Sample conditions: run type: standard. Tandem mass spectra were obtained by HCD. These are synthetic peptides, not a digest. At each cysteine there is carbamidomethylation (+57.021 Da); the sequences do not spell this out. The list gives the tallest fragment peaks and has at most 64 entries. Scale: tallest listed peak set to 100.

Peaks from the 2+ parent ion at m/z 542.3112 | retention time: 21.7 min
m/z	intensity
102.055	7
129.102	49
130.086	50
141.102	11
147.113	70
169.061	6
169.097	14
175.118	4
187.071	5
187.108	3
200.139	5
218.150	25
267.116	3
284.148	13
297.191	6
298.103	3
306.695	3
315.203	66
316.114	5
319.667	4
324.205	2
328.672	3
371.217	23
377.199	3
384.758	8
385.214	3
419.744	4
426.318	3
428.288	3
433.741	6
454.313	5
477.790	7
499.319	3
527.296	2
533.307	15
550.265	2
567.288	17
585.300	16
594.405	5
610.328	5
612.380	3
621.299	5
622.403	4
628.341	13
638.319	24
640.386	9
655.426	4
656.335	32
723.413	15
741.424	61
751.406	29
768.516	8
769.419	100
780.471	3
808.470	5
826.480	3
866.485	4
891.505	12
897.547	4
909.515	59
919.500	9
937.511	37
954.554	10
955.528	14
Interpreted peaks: 147.113 [y1] | 218.150 [y2] | 315.203 [y3] | 428.288 [y4] | 499.319 [y5] | 655.426 [y6] | 768.516 [y7] | 384.758 [y7^2+] | 897.547 [y8] | 477.790 [y9^2+] | 187.071 [b2] | 316.114 [b3] | 585.300 [b5] | 656.335 [b6] | 328.672 [b6^2+] | 769.419 [b7] | 385.214 [b7^2+] | 433.741 [b8^2+] | 937.511 [b9] | 129.102 [y1-18] | 130.086 [y1-17] | 200.139 [y2-18] | 297.191 [y3-18] | 169.061 [b2-18] | 298.103 [b3-18] | 567.288 [b5-18] | 284.148 [b5-18^2+] | 638.319 [b6-18] | 319.667 [b6-18^2+] | 751.406 [b7-18] | 919.500 [b9-18] | 102.055 [a1] | 628.341 [a6] | 741.424 [a7] | 909.515 [a9] | 533.307 [precursor-18^2+] | 141.102 [internal PA-28] | 169.097 [internal PA] | 454.313 [internal LRAL]
Best hit: EGELRALPAK
Conf.: secure
Calculated mass: 1082.6084 Da
Error: -0.5 ppm
Cleavages seen: 9 of 9
Precursor neutral mass: 1082.608 Da